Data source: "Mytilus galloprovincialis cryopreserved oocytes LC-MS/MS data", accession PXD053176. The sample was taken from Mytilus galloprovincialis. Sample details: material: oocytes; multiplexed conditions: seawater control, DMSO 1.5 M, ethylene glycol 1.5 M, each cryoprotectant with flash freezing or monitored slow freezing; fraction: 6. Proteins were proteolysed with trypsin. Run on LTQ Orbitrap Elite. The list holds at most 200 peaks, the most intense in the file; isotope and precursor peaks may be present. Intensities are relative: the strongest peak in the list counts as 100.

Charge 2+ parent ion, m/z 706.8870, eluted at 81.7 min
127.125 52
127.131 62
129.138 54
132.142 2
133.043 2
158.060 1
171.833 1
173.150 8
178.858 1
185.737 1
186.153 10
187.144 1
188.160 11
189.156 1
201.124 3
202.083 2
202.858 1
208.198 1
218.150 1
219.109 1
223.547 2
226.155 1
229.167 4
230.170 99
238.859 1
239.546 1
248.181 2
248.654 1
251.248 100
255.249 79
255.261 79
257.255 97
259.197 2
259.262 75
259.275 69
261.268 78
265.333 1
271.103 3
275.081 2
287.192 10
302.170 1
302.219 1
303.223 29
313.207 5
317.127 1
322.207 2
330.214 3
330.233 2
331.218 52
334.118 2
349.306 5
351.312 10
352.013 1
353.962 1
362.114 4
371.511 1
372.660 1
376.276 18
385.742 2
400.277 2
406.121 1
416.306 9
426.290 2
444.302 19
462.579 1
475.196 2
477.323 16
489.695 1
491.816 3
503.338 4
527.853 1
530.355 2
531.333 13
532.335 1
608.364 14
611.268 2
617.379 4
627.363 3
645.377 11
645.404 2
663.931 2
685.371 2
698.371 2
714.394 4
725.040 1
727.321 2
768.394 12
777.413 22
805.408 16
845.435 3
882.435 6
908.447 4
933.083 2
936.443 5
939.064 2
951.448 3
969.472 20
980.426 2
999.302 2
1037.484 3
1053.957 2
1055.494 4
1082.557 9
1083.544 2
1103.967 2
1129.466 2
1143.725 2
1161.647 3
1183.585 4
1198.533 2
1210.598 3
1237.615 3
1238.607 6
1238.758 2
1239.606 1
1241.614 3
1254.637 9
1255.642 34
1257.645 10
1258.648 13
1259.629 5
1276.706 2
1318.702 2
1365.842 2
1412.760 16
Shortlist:
1. [TMT6plex]-TISNC[Carbamidomethyl]MTK[TMT6plex] (firm, 99%)
PTMs: a TMT 6/10/11-plex tag on the N-terminus, carbamidomethylation on C5 and a TMT 6/10/11-plex tag on K8 | Formula: C53[13C]8H107N13[15N]2O18S2 | Precursor mass error: +1.8 ppm | Explained intensity: 41% | Backbone bonds with an ion: 7 of 7 | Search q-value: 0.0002 | Residues whose order the peaks leave open: none
Assigned peaks:
ion	m/z
cleaved tag	230.170
tag reporter	127.131
tag reporter	129.138
tag reporter	127.125
b1	331.218
a1	303.223
a5	777.413
y6	969.472
b2	444.302
y1	376.276
b5	805.408
precursor	1412.760
y2	477.323
y3	608.364
b3	531.333
y4	768.394
b4	645.377
a2	416.306
y7	1082.557
y5	882.435
b6	936.443
internal-SNC[Carbamidomethyl]	362.114
a3	503.338
a4	617.379
a6	908.447
b4-H2O	627.363
imm(C(cam))	133.043
internal-ISNC[Carbamidomethyl]	475.196
precursor-NH3 2+	698.371
b2-H2O	426.290
internal-NC[Carbamidomethyl]M	406.121
b3 M+1	532.335